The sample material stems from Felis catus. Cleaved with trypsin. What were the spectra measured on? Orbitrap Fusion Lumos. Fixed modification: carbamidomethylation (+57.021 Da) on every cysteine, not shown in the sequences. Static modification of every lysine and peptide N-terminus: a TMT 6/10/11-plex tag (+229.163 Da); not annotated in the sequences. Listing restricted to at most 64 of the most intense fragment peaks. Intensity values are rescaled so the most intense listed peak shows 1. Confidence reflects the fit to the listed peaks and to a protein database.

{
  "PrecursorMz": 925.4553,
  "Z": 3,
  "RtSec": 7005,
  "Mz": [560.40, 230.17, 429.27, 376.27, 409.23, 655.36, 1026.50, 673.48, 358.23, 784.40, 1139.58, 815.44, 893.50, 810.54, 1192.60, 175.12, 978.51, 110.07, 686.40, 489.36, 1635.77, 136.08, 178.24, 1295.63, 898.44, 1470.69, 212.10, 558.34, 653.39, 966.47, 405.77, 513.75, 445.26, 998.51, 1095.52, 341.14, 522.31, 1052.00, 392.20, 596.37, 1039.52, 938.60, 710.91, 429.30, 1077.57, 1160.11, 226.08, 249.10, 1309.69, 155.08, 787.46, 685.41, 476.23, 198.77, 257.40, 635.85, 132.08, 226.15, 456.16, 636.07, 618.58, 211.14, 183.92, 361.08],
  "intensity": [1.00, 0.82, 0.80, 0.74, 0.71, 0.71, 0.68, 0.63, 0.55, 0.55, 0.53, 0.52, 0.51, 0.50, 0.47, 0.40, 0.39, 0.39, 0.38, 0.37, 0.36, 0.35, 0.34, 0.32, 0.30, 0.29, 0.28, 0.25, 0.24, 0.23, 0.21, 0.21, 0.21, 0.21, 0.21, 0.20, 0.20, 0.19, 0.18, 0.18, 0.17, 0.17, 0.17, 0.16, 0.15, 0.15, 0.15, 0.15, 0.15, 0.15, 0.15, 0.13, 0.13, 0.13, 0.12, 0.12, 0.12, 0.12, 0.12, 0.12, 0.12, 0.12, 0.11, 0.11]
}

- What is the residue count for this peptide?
  21 residues in total.

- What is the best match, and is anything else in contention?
  QAPEENQLPNESLEEEWIPHR - 99%

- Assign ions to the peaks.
  110.07 = imm(H), 175.12 = y1, 230.17 = cleaved tag, 341.14 = internal PNE, 358.23 = b1, 392.20 = y3-NH3, 409.23 = y3, 429.27 = b2, 522.31 = y4, 655.36 = b4, 784.40 = b5, 898.44 = b6, 966.47 = y7, 998.51 = a7, 1026.50 = b7, 1052.00 = y17-NH3(2+), 1095.52 = y8, 1139.58 = b8, 1295.63 = y10, 1635.77 = y13

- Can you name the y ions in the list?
  y1, y3, y4, y7, y8, y10 and y13.

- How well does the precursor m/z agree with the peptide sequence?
  Taking 925.4576 as the calculated m/z, the error equals -2.5 ppm.

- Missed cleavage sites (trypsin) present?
  Zero.

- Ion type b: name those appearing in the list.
  b1, b2, b4, b5, b6, b7 and b8.